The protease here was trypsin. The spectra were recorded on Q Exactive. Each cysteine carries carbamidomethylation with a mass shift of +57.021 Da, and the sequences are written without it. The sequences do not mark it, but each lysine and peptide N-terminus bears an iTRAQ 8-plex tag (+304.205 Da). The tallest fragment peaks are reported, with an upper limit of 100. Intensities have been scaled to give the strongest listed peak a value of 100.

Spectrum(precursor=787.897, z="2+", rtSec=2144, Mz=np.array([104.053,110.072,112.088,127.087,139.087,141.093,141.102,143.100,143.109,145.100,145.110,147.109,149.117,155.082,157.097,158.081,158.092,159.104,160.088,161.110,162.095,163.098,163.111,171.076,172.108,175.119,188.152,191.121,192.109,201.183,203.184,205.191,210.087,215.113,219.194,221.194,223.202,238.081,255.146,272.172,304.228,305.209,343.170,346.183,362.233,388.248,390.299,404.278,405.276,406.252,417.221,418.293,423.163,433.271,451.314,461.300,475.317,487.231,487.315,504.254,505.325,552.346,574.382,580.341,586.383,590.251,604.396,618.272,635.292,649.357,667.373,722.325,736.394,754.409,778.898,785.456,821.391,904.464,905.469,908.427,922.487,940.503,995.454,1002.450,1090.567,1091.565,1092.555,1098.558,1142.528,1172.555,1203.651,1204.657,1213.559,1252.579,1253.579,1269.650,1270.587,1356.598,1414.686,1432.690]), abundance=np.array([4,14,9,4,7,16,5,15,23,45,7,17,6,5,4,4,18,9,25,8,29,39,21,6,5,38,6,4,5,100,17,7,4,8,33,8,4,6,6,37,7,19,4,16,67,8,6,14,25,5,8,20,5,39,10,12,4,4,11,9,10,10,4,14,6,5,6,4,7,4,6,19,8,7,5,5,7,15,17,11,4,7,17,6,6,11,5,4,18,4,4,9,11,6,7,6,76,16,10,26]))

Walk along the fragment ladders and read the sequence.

Precursor neutral mass is 1573.779 Da (m/z 787.897, charge state 2+).

From the C-terminus, the y series, with water plus one proton (19.018) as its origin:
y1 175.119: +156.101 = R
y 417.221: +242.102 = tentatively N + Q, order unknown
y 504.254: +87.033 = S
y 635.292: +131.038 = M
y 722.325: +87.033 = S
y 821.391: +99.066 = V
y 908.427: +87.036 = S
y 995.454: +87.027 = S
y 1142.528: +147.074 = F
y 1213.559: +71.031 = A
Gap from the last y ion to MH+: 361.23 = G with the terminal +304.21

The b series is read from the N-terminus and starts from a proton (1.007):
b1 362.233: +361.226 = G with the terminal +304.21
b2 433.271: +71.038 = A
b3 580.341: +147.070 = F
b4 667.373: +87.032 = S
b5 754.409: +87.036 = S
b 940.503: +186.094 = tentatively W, or S + V, order unknown

Combined: GAFSSVSMS<242.102>R. These steps give only the mass of each gap.

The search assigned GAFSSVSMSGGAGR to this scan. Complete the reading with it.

GGAG accounts for the 242.102 gap (calc. 242.102).
Calculated mass 1573.783 Da; observed 1573.779 Da.

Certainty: 99%
Assigned peaks: imm. M (104.05), imm. R-NH3 (112.09), y1-NH3 (158.09), y1 (175.12), y2-NH3 (215.11), y4-NH3 (343.17), b1 (362.23), a2 (405.28), y5 (417.22), b2 (433.27), y6-NH3 (487.23), y6 (504.25), a3 (552.35), b3 (580.34), y7-NH3 (618.27), y7 (635.29), b4-H2O (649.36), b4 (667.37), y8 (722.33), b5-H2O (736.39), b5 (754.41), precursor-H2O++ (778.90), y9 (821.39), y10 (908.43), b7-H2O (922.49), b7 (940.50), y11 (995.45), y12 (1142.53), y13 (1213.56)